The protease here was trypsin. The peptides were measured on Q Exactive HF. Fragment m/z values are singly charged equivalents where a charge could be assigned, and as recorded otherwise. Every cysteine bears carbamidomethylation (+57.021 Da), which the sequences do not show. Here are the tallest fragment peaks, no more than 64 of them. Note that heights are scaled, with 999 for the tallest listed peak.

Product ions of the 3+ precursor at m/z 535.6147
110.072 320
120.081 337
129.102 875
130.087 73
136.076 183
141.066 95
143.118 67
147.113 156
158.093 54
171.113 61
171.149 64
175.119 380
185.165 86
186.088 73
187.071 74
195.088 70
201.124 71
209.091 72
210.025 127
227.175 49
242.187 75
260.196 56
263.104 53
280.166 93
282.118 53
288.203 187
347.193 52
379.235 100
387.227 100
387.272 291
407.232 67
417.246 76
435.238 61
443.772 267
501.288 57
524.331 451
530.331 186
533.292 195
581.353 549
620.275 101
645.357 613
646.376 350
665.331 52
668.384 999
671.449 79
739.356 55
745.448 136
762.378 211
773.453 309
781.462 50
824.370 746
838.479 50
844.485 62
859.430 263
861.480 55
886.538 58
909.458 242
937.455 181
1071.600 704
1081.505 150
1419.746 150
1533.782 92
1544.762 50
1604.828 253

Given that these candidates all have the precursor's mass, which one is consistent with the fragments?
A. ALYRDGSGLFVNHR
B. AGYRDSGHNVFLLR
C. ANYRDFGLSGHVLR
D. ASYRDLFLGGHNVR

C, ANYRDFGLSGHVLR.

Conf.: 0.99
Ion assignments: 110.07: imm. H, 120.08: imm. F, 136.08: imm. Y, 143.12: internal-GL-CO, 158.09: a2, 171.11: internal-GL, 175.12: y1, 186.09: b2, 195.09: internal-GH, 201.12: internal-LS, 263.10: internal-DF, 282.12: internal-SGH, 288.20: y2, 387.27: y3, 524.33: y4, 581.35: y5, 620.28: b5, 668.38: y6, 781.46: y7, 824.37: b7, 909.46: a8, 937.46: b8, 1081.51: b10, 1419.75: y12, 1533.78: y13, 1604.83: precursor